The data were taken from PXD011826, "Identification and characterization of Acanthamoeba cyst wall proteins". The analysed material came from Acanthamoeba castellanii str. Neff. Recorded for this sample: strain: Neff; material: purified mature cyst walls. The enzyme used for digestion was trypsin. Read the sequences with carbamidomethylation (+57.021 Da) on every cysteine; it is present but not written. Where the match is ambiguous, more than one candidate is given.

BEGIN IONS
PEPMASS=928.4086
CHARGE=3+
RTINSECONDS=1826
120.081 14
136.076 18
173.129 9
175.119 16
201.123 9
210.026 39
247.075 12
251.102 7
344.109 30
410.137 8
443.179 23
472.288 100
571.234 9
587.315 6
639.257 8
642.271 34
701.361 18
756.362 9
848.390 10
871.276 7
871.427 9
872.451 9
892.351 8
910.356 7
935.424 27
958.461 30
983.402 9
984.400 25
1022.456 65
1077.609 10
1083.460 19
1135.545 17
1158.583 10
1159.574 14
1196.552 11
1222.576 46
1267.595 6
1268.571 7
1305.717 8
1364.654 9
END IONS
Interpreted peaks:
| m/z | ion |
|---|---|
| 120.08 | imm(F) |
| 136.08 | imm(Y) |
| 173.13 | int(SI-28) |
| 175.12 | y1 |
| 201.12 | int(SI) |
| 247.08 | b2 |
| 251.10 | int(YS) |
| 410.14 | b3 |
| 472.29 | y4 |
| 587.32 | y5 |
| 701.36 | y6 |
| 848.39 | y7 |
| 871.43 | y8-64 |
| 892.35 | b8-18 |
| 910.36 | b8 |
| 935.42 | y8 |
| 958.46 | y9-64 |
| 1022.46 | y9 |
| 1135.55 | y10 |
| 1158.58 | y11-64 |
| 1222.58 | y11 |
Proposed peptides:
- MDYSN[Deamidated]GQLFCGSSISLSSM[Oxidation]NDPSLR, probability 0.50
- MDYSNGQLFCGSSISLSSM[Oxidation]NDPSLR as its M+1 isotope, probability 0.35
Either deamidation, or the instrument picked a heavier isotope.
Protein: Choice-of-anchor A domain-containing protein (ACA1_164810, L8GRM4)
Residues: 352-376
Observed mass: 2782.204 Da